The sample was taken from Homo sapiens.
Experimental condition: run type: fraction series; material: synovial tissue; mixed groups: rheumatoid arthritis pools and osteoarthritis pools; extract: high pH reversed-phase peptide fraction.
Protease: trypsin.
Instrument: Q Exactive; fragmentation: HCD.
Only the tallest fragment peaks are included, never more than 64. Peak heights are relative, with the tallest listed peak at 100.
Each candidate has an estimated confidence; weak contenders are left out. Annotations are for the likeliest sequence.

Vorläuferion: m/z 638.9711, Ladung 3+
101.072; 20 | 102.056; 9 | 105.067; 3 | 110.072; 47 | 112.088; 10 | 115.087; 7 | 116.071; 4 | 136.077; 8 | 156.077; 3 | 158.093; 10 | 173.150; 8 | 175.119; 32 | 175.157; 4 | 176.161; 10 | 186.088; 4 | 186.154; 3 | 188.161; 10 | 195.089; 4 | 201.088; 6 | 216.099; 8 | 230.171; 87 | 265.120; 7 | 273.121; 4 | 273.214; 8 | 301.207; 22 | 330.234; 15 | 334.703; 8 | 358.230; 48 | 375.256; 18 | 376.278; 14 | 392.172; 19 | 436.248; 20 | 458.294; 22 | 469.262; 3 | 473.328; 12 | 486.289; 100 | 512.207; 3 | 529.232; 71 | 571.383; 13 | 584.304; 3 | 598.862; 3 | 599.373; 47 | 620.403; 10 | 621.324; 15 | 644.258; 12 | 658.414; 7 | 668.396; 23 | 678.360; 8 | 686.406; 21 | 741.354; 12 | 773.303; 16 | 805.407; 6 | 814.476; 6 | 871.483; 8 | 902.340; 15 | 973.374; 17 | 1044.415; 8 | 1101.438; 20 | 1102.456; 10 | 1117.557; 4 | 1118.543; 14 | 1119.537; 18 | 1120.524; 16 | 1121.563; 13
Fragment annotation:
175.119 y1 +R
392.172 y3 +GC(+57.02)
529.232 y4 +H
265.120 y4++
644.258 y5 +D
773.303 y6 +E
902.340 y7 +E
973.374 y8 +A
1044.415 y9 +A
1101.438 y10 +G
301.207 b1 +(+229.16)-A
358.230 b2 +G
486.289 b3 +Q
599.373 b4 +L
686.406 b5 +S
871.483 b7 +QG
158.093 y1-NH3
512.207 y4-NH3
469.262 b3-NH3
668.396 b5-H2O
273.214 a1
330.234 a2
458.294 a3
658.414 a5
186.088 int(GQ)
195.089 int(HG)
201.088 int(AE)
216.099 int(SQ)
273.121 int(SQG)
101.072 imm Q
102.056 imm E
110.072 imm H
112.088 imm R-NH3
230.171 cleaved tag
Candidate sequences:
#1 (+229.16)-AGQLSQGAAEEDHGC(+57.02)R, confident
PTMs: a TMT 6/10/11-plex tag on the N-terminus and carbamidomethylation on C15
Elemental formula: C73[13C]4H124N25[15N]O29S
Calculated mass: 1913.8853 Da
Share of listed intensity explained: 73%
Bonds covered: 14 of 15
Order not shown by the fragments: G14-C15